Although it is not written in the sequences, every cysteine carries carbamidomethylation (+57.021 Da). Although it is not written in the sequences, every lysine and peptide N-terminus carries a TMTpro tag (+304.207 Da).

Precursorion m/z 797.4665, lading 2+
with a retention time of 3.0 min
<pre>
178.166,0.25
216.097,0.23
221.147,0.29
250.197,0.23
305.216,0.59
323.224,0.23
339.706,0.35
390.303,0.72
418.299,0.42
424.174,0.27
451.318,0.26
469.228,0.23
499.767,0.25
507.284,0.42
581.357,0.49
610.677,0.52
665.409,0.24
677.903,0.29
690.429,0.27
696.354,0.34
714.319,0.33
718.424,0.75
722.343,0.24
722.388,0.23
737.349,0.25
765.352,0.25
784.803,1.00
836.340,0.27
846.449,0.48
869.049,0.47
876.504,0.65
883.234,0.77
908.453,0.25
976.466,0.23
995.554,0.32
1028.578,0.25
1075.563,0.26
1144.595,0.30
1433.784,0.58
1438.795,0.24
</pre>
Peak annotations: {"y1 +K": 451.318, "y3 +VD": 665.409, "y5 +PN": 876.504, "y6²⁺ +H": 507.284, "b1 +I": 418.299, "b2 +Y": 581.357, "b3 +H": 718.424, "b6 +PNV": 1028.578, "y6-H2O": 995.554, "a1": 390.303, "a3": 690.429}
Leading candidate: IYHPNVDK (0.99)
Chemical formula: C61[13C]14H118N14[15N]4O19
Calculated monoisotopic mass: 1592.9172 Da
Intensity explained: 32%
Bonds covered: 6 of 7
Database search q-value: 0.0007
Precursor neutral mass: 1592.918 Da
Residues whose order the peaks leave open: P4-N5

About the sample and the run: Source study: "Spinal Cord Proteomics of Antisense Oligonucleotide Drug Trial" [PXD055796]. The origin of the sample is Homo sapiens. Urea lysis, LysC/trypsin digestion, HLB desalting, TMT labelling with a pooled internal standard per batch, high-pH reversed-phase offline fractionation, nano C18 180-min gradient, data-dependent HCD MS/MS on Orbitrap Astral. Sample details: run type: fraction series; material: spinal cord tissue; extract: high-pH reversed-phase peptide fraction; fraction: 06. Proteolysis was carried out with trypsin. Run on Orbitrap Astral, fragmented with HCD.